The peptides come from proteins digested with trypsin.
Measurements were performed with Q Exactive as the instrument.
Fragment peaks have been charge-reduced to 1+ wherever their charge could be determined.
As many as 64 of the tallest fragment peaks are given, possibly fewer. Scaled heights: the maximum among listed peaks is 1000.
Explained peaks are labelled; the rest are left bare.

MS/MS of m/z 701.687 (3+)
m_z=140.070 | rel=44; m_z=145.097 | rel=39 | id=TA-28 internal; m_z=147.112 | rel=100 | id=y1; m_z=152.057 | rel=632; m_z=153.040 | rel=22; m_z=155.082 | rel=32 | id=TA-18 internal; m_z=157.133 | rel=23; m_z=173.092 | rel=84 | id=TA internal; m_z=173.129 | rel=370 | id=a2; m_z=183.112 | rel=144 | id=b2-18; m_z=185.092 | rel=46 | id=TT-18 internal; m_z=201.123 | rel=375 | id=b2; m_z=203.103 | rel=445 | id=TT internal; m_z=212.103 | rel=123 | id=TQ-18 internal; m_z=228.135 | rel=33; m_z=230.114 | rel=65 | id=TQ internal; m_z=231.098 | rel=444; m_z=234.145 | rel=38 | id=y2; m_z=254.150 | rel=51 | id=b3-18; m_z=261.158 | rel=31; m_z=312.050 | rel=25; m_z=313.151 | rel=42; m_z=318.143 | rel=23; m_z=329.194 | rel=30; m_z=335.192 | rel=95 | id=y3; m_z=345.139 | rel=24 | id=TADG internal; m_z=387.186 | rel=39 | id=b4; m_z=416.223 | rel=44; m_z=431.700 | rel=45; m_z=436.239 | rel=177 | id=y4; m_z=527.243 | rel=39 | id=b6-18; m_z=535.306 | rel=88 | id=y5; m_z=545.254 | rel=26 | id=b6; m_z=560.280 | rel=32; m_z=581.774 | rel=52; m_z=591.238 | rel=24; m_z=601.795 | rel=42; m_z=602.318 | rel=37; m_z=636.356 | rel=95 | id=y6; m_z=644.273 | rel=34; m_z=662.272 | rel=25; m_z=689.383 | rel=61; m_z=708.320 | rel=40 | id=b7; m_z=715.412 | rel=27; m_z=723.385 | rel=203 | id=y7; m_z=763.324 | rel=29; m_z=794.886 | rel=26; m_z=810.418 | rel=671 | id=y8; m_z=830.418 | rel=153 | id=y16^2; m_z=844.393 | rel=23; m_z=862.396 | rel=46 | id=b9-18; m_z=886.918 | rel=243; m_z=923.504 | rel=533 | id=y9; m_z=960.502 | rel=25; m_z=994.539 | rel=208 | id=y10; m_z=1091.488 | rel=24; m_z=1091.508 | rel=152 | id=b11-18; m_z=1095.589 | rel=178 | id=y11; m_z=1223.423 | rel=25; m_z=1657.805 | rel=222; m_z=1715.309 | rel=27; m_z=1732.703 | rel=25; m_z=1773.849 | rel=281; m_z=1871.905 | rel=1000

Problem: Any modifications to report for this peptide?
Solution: Modifications to report: none.

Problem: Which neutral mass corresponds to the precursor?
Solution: 2102.039 Da, which is the difference m/z − 1.00728 multiplied by 3.

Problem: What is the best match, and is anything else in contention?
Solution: VTADGTYATQTALSSTVTTSK (high, 99%)

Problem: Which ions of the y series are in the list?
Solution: y1, y2, y3, y4, y5, y6, y7, y8, y9, y10, y11 and y16.

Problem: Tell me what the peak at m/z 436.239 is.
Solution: The signal at m/z 436.239 is annotated y4: the last 4 residues (TTSK), charge 1+.

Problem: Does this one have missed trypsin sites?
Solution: None were missed.